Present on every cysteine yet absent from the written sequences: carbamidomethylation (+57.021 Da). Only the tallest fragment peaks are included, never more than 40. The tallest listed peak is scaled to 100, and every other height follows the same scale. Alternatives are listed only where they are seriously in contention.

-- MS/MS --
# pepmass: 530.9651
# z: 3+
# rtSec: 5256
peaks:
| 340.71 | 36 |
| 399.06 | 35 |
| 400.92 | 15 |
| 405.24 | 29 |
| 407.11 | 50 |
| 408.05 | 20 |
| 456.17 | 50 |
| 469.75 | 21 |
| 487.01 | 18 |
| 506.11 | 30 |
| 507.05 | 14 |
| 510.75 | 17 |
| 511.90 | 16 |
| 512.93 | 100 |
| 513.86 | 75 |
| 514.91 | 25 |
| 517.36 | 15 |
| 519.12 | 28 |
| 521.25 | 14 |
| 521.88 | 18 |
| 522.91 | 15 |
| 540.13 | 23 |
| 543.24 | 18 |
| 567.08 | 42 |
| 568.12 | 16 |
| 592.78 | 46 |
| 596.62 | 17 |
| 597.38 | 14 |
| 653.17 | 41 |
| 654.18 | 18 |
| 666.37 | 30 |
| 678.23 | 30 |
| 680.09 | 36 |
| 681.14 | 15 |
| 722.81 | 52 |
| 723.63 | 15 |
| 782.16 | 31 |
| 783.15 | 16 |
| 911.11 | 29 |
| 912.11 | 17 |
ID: IGDIPAIEEFVFLK 0.99
Precursor error: +1.9 ppm | Share of listed intensity explained: 64% | Bond coverage: 9 of 13 | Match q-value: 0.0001
Peaks accounted for:
mz,ion
340.71,b7++
399.06,b4
405.24,b8++
407.11,y3
456.17,y7++
469.75,b9++
506.11,y4
512.93,y8++
543.24,b10++
567.08,b6
568.12,b6 13C
592.78,b11++
596.62,y10++
653.17,y5
654.18,y5 13C
666.37,b12++
680.09,b7
681.14,b7 13C
722.81,b13++
782.16,y6
783.15,y6 13C

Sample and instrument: Protease used: trypsin. Acquired with CID fragmentation. Fragment tolerance: 0.5 m/z.